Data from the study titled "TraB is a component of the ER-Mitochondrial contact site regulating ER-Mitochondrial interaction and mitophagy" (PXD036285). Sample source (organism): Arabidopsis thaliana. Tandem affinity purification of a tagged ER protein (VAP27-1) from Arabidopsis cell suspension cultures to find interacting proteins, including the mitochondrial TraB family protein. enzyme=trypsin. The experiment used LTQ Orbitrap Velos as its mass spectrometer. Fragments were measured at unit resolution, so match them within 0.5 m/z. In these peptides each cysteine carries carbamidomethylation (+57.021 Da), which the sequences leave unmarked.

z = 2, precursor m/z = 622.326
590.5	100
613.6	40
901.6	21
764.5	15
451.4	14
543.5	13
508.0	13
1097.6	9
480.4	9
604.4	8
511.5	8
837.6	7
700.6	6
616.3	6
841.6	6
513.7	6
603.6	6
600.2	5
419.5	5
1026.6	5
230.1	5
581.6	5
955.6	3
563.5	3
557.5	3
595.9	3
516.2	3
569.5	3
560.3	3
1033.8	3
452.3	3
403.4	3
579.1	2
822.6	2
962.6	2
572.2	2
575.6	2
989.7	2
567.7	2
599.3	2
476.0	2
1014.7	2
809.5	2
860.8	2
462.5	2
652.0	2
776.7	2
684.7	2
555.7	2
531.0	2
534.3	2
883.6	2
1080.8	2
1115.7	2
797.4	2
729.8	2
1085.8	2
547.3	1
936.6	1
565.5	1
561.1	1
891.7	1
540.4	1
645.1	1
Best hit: SAALHM[Oxidation]TINAAK - 0.99
Mods: oxidation on M6; Matched intensity: 41%; Observed mass: 1242.637 Da; Residues the ladder does not order: M6-I8
Assigned peaks:
403.4 → y4
764.5 → y7
901.6 → y8
451.4 → y8²⁺
508.0 → y9²⁺
543.5 → y10²⁺
579.1 → y11²⁺
230.1 → b3
480.4 → b5
841.6 → b8
955.6 → b9
1026.6 → b10
1097.6 → b11
700.6 → a7
613.6 → precursor-H2O²⁺